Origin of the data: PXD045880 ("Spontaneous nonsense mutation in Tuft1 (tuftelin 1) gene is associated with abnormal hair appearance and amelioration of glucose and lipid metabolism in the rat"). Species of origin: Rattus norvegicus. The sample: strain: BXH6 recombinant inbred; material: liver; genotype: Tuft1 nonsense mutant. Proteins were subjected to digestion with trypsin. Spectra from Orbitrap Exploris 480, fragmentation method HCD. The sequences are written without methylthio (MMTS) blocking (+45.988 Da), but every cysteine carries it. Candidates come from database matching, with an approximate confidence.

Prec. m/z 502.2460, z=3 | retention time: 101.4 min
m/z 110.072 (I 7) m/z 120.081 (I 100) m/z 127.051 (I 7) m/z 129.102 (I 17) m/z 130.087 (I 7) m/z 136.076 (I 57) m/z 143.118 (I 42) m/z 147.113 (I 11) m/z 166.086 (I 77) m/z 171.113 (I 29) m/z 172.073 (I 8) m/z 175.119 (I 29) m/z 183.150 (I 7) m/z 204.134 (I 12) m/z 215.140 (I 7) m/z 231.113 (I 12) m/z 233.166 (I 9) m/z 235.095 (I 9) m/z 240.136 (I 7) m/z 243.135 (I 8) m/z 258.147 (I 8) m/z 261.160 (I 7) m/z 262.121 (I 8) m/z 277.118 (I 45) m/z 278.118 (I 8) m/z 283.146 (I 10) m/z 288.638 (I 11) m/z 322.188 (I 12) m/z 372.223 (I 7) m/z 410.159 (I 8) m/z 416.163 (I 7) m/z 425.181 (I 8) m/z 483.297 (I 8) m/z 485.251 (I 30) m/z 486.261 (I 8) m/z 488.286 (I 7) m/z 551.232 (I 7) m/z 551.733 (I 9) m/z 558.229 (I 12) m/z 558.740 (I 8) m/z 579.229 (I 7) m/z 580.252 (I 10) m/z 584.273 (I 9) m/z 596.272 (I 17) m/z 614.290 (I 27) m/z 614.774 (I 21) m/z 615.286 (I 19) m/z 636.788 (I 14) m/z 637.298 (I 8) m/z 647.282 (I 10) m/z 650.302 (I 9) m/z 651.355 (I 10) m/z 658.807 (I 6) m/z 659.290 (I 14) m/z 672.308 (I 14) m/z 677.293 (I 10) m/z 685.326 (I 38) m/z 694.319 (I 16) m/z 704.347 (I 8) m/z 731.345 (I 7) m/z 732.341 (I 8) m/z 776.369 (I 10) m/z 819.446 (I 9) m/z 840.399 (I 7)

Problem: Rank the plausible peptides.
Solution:
#1 FICIYPAYLNNK - 90%

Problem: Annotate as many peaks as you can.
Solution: 120.081 [F immonium] | 136.076 [Y immonium] | 614.290 [y10-NH3++] | 129.102 [y1-H2O] | 147.113 [y1] | 651.355 [y5] | 233.166 [a2] | 819.446 [y7] | 410.159 [b3] | 261.160 [b2] | 488.286 [y4] | 130.087 [y1-NH3]

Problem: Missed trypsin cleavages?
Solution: None were missed.

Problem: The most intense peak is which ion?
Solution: m/z 120.081 represents F immonium, namely the immonium ion of phenylalanine.

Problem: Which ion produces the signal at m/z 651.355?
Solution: m/z 651.355: y5, the last 5 residues (YLNNK), charge 1+.

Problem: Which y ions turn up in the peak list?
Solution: y1, y4, y5 and y7.